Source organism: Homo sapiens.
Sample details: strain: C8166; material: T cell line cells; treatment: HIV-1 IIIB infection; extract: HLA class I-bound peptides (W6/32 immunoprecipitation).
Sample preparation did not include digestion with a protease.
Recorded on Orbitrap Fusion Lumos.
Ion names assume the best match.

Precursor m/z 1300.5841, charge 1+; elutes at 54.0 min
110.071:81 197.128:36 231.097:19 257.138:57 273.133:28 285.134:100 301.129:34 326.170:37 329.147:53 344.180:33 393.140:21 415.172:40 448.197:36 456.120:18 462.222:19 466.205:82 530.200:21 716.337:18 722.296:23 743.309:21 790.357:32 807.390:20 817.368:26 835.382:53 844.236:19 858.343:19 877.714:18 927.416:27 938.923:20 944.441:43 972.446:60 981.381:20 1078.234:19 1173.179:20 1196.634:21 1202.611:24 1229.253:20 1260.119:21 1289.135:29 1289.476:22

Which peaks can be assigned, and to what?
y2 329.147, y3 466.205, y5 743.309, y6 858.343, b3 344.180, b7 835.382, b8 972.446, y3-H2O 448.197, b7-H2O 817.368, a7 807.390, a8 944.441, int DNY 393.140, int NYH 415.172, int DNYH 530.200, imm H 110.071

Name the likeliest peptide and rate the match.
  LTEVDNYHFY, firm

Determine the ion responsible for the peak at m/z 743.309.
The peak at m/z 743.309 belongs to y5, i.e. the last 5 residues (NYHFY), charge 1+.

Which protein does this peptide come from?
Nuclear factor erythroid 2-related factor 2 (NFE2L2, Q16236), residues 220 to 229.

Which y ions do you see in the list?
y2, y3, y5 and y6.

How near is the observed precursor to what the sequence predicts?
Computed m/z 1300.5844, giving -0.3 ppm error.